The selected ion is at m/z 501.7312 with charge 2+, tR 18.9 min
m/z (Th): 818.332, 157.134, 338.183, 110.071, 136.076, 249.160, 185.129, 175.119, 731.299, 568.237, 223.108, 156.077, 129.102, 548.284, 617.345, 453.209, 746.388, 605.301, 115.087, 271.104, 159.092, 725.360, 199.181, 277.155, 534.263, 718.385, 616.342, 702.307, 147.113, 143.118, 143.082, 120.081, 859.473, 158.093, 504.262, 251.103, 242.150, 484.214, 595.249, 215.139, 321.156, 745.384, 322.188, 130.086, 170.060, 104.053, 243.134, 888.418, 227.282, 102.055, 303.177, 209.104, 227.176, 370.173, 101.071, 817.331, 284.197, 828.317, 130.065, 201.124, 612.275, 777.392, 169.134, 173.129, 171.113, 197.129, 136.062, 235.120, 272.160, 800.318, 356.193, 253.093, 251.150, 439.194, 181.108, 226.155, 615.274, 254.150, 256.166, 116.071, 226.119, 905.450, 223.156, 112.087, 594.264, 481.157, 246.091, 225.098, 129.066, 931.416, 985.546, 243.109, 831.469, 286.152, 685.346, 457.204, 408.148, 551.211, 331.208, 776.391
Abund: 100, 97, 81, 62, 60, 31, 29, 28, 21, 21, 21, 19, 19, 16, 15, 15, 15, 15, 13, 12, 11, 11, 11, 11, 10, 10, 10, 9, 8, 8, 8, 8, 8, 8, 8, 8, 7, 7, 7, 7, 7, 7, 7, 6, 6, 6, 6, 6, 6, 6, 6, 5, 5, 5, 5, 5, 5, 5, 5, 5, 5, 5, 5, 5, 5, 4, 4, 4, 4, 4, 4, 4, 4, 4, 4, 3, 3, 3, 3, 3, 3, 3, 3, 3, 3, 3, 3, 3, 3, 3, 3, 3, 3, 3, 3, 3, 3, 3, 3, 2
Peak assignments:
m/z 818.33: y6
m/z 157.13: a2
m/z 338.18: y2
m/z 136.08: immonium Y
m/z 185.13: b2
m/z 175.12: y1
m/z 731.30: y5
m/z 568.24: y4
m/z 223.11: SY-CO internal
m/z 453.21: y3
m/z 158.09: y1-NH3
m/z 251.10: SY internal
m/z 321.16: y2-NH3
m/z 201.12: LS internal
m/z 173.13: LS-CO internal
m/z 272.16: b3
m/z 800.32: y6-H2O
m/z 254.15: b3-H2O
m/z 112.09: immonium R-NH3
m/z 481.16: SYDD internal
m/z 931.42: y7
m/z 457.20: y7-H2O++
m/z 551.21: y4-NH3
Leading candidate: ALSYDDYR - 0.99
Mass error: +2.4 ppm
Backbone bonds with an ion: 7 of 7
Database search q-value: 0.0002
Specificity: one end was not made by the enzyme

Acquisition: enzyme=trypsin. Fragmentation was carried out by HCD.